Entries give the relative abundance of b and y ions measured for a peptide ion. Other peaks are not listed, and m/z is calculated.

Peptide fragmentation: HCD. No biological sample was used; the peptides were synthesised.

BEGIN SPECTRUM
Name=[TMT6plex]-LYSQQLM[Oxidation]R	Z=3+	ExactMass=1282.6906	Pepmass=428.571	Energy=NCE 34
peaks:
175.1190/230 y1;322.1544/120 y2;435.2384/200 y3;506.3176/1000 b2;563.2970/320 y4;593.3496/90 b3;691.3556/40 y5;721.4082/30 b4;
778.3876/90 y6
END SPECTRUM

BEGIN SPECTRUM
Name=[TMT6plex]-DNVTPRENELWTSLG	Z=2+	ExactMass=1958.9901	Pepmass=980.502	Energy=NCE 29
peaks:
189.1234/100 y2;276.1554/60 y3;345.1971/450 b1;377.2031/50 y4;459.2401/120 b2;558.3085/210 b3;563.2824/40 y5;642.8227/300 b9^2;
659.3562/340 b4;699.3647/260 b10^2;792.4044/690 b11^2;842.9282/620 b12^2;886.4443/1000 b13^2;942.9863/810 b14^2;1284.6382/60 b9;1301.6484/150 y11;
1397.7222/110 b10;1402.6962/90 y12;1583.8015/70 b11;1615.8075/120 y14
END SPECTRUM

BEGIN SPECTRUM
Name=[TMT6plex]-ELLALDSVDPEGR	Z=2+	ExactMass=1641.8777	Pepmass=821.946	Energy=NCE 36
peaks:
175.1190/60 y1;232.1404/210 y2;359.2128/200 b1;458.2358/1000 y4;472.2969/200 b2;573.2627/10 y5;585.3809/190 b3;656.4180/190 b4;
759.3632/120 y7;769.5021/70 b5;874.3901/20 y8;884.5291/160 b6;971.5611/50 b7;987.4742/30 y9;1058.5112/50 y10;1070.6295/20 b8;
1171.5953/30 y11;1185.6565/190 b9;1284.6794/30 y12
END SPECTRUM

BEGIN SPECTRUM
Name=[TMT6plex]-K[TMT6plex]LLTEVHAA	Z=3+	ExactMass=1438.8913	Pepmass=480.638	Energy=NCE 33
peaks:
161.0921/50 y2;298.1510/60 y3;350.7597/10 b2^2;397.2194/20 y4;407.3018/30 b3^2;457.8256/50 b4^2;522.3469/830 b5^2;571.8811/1000 b6^2;
640.4105/40 b7^2;1043.6865/20 b5;1142.7549/10 b6
END SPECTRUM